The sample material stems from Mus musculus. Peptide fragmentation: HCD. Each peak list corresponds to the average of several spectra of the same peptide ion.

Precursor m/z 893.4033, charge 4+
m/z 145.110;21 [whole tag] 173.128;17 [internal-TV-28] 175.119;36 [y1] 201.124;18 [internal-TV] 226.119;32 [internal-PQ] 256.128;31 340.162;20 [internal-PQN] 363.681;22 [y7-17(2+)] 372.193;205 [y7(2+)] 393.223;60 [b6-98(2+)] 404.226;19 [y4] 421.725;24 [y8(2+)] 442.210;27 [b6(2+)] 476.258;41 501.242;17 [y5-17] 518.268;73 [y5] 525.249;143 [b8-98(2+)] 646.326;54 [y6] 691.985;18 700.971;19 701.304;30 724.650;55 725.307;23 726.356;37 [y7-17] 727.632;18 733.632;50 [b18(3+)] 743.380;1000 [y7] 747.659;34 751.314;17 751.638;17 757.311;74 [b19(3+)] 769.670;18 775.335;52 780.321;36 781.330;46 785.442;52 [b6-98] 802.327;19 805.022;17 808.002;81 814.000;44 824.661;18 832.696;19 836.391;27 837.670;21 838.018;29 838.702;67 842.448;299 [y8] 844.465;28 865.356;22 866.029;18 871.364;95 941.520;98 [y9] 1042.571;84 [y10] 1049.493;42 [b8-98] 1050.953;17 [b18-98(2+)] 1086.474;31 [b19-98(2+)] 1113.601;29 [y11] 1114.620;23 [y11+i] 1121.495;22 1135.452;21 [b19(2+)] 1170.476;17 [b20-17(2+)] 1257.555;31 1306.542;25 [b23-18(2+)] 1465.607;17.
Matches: {"(+144.10)-LSSQRS(+79.97)PS(+79.97)PGPNHTC(+57.02)SSNASTATVVPQNASAR": "65%", "(+144.10)-LS(+79.97)SQRSPS(+79.97)PGPNHTC(+57.02)SSNASTATVVPQNASAR": "15%", "(+144.10)-LSS(+79.97)QRSPS(+79.97)PGPNHTC(+57.02)SSNASTATVVPQNASAR": "10%"}
The doubt is over which residue is modified.
Taxon: Mus musculus